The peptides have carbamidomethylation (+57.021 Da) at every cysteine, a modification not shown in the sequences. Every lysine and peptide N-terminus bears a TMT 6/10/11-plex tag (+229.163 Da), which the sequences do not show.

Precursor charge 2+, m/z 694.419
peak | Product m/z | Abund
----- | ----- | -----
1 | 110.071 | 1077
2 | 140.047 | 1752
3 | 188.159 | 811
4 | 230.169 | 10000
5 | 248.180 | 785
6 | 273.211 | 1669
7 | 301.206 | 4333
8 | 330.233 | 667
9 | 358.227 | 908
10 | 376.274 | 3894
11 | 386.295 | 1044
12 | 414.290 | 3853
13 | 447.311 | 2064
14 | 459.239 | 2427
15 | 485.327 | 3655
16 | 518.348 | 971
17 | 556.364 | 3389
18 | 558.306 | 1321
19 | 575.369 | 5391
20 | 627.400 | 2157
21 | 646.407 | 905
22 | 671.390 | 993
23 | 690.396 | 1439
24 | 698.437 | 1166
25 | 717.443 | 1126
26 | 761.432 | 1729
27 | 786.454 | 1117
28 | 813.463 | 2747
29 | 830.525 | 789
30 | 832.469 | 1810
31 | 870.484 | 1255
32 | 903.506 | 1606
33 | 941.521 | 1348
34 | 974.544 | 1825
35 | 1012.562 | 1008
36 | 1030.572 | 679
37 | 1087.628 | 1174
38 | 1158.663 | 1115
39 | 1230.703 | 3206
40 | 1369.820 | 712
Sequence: AIAEANAAAK (prob. 50%); or AIAAENAAAK (prob. 50%)
The order of two neighbouring residues is in doubt.
Measured neutral mass: 1386.823 Da
Peak annotations, assuming the first: 376.274 -> y1; 447.311 -> y2; 518.348 -> y3; 903.506 -> y7; 974.544 -> y8; 1087.628 -> y9; 301.206 -> b1; 414.290 -> b2; 485.327 -> b3; 870.484 -> b7; 941.521 -> b8; 1012.562 -> b9; 273.211 -> a1; 386.295 -> a2; 230.169 -> intact tag

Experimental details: organism=Nematostella vectensis. Digestion protease: trypsin. The measurements were made on Q Exactive.